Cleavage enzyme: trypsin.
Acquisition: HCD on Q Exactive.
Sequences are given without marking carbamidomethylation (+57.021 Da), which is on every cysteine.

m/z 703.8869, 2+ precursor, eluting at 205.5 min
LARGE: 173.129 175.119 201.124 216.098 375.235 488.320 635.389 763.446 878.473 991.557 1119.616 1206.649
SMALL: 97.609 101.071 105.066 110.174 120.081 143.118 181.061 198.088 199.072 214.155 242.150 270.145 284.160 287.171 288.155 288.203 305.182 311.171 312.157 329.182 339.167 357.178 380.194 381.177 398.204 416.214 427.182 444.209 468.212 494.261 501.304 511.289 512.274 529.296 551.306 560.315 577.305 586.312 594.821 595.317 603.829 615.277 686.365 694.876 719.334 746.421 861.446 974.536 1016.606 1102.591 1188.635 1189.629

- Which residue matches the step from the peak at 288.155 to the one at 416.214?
  For a gap of 128.059, the match is glutamine (Q), with residue mass 128.059.

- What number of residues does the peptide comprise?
  Number of residues: 12.

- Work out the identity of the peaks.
  101.07 [imm Q], 120.08 [imm F], 173.13 [a2], 175.12 [y1], 198.09 [int(SQ-H2O)], 201.12 [b2], 214.16 [int(QL-CO)], 216.10 [int(SQ)], 242.15 [int(QL)], 270.15 [b3-H2O], 288.16 [b3], 288.20 [y2], 311.17 [int(LSQ-H2O)], 329.18 [int(LSQ)], 357.18 [int(QLD)], 375.24 [y3], 398.20 [b4-H2O], 416.21 [b4], 444.21 [int(SQLD)], 488.32 [y4], 501.30 [a5], 511.29 [b5-H2O], 512.27 [b5-NH3], 529.30 [b5], 551.31 [y9-H2O²⁺], 560.32 [y9²⁺], 594.82 [y10-H2O²⁺], 595.32 [y10-NH3²⁺], 603.83 [y10²⁺], 635.39 [y5], 694.88 [p-H2O²⁺], 746.42 [y6-NH3], 763.45 [y6], 861.45 [y7-NH3], 878.47 [y7], 974.54 [y8-NH3], 991.56 [y8], 1102.59 [y9-NH3], 1119.62 [y9], 1188.64 [y10-H2O], 1189.63 [y10-NH3], 1206.65 [y10]

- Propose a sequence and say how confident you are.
  SLSQLDQFLSLR (confidence 0.99)